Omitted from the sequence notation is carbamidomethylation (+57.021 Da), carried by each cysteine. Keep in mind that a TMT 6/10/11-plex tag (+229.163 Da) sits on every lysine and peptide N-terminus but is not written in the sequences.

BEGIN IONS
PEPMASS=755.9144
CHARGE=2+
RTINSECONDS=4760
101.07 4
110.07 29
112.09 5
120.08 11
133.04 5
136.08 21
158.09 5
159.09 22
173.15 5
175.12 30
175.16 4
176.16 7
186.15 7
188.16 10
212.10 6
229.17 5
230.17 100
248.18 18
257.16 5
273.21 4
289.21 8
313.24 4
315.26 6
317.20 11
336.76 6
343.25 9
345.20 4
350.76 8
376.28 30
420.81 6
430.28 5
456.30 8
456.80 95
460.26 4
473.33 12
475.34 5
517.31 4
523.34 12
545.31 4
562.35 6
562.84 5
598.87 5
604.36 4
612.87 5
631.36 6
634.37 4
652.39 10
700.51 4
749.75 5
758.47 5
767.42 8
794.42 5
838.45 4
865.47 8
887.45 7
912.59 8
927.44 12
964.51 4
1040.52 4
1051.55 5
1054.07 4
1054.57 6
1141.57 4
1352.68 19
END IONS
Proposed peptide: SLSSYGINWVR
Confidence: 80%
Close rivals: none in contention
Observed mass: 1509.814 Da
What each peak is:
immonium R-NH3	112.09
immonium Y	136.08
y1-NH3	158.09
immonium W	159.09
y1	175.12
tag ion	230.17
y2-NH3	257.16
a1	289.21
b1	317.20
b2	430.28
y3	460.26
b3	517.31
b4	604.36
b5	767.42
b8	1051.55

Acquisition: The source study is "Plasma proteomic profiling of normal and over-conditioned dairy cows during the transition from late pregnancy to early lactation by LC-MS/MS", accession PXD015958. Sample: Bos taurus. Sample details: strain: Holstein; material: blood plasma. The protease here was trypsin. Instrument | Q Exactive Plus.